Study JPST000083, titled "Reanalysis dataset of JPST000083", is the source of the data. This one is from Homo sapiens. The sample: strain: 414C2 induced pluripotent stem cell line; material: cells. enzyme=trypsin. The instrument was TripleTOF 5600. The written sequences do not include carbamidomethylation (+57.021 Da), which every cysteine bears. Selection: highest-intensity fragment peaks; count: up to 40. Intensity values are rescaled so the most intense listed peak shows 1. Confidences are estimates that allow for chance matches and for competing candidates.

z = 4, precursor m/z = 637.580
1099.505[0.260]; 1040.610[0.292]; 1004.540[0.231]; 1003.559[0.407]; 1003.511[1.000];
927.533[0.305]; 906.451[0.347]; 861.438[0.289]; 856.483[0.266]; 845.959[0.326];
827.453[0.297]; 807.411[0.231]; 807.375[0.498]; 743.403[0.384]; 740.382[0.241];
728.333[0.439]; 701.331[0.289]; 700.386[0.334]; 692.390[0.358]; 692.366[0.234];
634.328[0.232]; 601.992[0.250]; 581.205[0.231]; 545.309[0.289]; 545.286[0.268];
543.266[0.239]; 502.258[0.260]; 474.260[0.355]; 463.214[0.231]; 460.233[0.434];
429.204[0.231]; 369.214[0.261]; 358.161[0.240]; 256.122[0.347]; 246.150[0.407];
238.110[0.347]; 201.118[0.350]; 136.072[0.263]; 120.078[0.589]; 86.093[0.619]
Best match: VTASGPGLSSYGVPASLPVDFAIDAR
Confidence in the match: 0.90
Runners-up: none
Monoisotopic mass: 2546.3017 Da; Matched intensity: 39%; Bond coverage: 9 of 25; Protein match: Filamin-B (FLNB, O75369); Organism: Homo sapiens; Precursor neutral mass: 2546.291 Da
Marked peaks:
mz,ion
86.093,Imm-L/I
120.078,Imm-F
136.072,Imm-Y
201.118,b2+
246.150,y2+
474.260,y4+
502.258,y9++
545.309,y5+
692.366,y6+
807.411,y7+
845.959,y16++
906.451,y8+
1003.511,y9+